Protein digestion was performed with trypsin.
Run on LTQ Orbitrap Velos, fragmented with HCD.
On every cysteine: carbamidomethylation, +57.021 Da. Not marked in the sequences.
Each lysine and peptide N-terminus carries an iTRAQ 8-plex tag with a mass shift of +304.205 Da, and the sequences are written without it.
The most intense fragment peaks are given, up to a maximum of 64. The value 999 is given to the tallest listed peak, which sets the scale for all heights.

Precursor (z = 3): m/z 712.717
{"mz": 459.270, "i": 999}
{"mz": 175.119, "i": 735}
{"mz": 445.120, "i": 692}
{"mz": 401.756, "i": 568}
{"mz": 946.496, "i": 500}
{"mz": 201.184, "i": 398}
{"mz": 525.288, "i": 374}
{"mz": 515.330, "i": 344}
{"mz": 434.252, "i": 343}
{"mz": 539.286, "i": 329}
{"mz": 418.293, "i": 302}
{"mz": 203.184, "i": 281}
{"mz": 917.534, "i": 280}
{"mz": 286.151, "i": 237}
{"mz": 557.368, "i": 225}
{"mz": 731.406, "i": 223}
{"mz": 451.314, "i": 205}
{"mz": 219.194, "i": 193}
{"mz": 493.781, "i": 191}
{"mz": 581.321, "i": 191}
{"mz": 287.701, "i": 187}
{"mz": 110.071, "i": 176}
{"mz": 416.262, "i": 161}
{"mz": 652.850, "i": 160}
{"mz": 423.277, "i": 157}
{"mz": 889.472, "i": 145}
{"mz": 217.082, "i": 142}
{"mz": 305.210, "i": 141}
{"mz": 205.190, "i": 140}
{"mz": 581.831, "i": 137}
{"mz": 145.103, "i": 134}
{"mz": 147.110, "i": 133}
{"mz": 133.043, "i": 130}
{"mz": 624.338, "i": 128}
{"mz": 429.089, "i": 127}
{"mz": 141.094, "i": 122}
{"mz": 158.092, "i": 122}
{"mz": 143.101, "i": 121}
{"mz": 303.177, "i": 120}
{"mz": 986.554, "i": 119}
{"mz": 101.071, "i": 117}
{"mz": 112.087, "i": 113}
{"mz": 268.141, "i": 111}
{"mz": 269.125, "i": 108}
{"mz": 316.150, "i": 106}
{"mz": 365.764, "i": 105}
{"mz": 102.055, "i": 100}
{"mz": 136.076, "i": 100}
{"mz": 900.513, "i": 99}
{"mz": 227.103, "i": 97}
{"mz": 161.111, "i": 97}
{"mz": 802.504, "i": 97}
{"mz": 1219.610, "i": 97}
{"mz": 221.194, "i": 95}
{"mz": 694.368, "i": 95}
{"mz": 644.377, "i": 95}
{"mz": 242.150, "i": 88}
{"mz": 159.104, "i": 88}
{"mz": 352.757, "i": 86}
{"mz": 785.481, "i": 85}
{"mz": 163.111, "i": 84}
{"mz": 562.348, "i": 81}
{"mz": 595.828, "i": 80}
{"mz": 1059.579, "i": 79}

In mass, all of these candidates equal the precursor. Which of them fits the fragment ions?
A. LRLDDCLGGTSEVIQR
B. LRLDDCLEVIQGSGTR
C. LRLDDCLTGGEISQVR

It's A: LRLDDCLGGTSEVIQR. Ion types: b and y; matched: 20 for A, 12 for B and 13 for C.

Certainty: 99%
Peak assignments: imm. Q (101.071), imm. E (102.055), imm. R-17 (112.087), imm. C(cam) (133.043), y1-17 (158.092), y1 (175.119), int. SE (217.082), int. IQ (242.150), y2-17 (286.151), b2^2 (287.701), y2 (303.177), intact tag (305.210), int. SEV (316.150), b4^2 (401.756), y3 (416.262), b1 (418.293), b5^2 (459.270), y4 (515.330), b6^2 (539.286), b2-17 (557.368), b7^2 (595.828), b8^2 (624.338), y5 (644.377), b9^2 (652.850), b10-18^2 (694.368), y6 (731.406), b4-17 (785.481), b4 (802.504), y8 (889.472), b5-17 (900.513), b5 (917.534), y9 (946.496), y10 (1059.579), y11 (1219.610)